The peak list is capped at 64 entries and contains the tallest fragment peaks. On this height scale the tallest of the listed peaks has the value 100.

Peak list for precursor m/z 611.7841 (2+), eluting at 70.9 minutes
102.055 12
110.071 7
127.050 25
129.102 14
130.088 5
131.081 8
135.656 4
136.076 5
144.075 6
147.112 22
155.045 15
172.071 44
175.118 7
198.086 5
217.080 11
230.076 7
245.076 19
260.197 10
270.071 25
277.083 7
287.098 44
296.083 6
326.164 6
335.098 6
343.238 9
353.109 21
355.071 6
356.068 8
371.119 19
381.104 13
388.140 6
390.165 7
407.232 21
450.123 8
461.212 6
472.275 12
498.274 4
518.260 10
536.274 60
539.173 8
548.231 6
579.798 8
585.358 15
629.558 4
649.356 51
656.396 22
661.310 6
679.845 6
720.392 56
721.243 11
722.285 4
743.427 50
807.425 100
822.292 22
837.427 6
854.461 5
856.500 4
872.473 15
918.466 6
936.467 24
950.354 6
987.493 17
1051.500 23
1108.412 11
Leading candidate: GNDESAIEM(ox)IK
Probability: 99%
Modified residues: oxidation on M9 | Calculated mass: 1221.5547 Da | Backbone bonds with an ion: 9 of 10 | Precursor neutral mass: 1221.554 Da | Order not shown by the fragments: G1-N2
Assigned peaks:
102.06 → immonium E
129.10 → y1-H2O
130.09 → y1-NH3
144.08 → a2
147.11 → y1
155.05 → b2-NH3
172.07 → b2
217.08 → internal-ES
230.08 → internal-ND
245.08 → internal-DE
260.20 → y2
270.07 → b3-NH3
277.08 → internal-EM(ox)
287.10 → b3
390.17 → internal-IEM(ox)
407.23 → y3
472.28 → y4-CH4SO
518.26 → y4-H2O
536.27 → y4
585.36 → y5-CH4SO
649.36 → y5
656.40 → y6-CH4SO
720.39 → y6
743.43 → y7-CH4SO
807.43 → y7
872.47 → y8-CH4SO
936.47 → y8
987.49 → y9-CH4SO
1051.50 → y9

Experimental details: Sample organism: Homo sapiens. Proteins were digested with trypsin. The fragmentation method was HCD.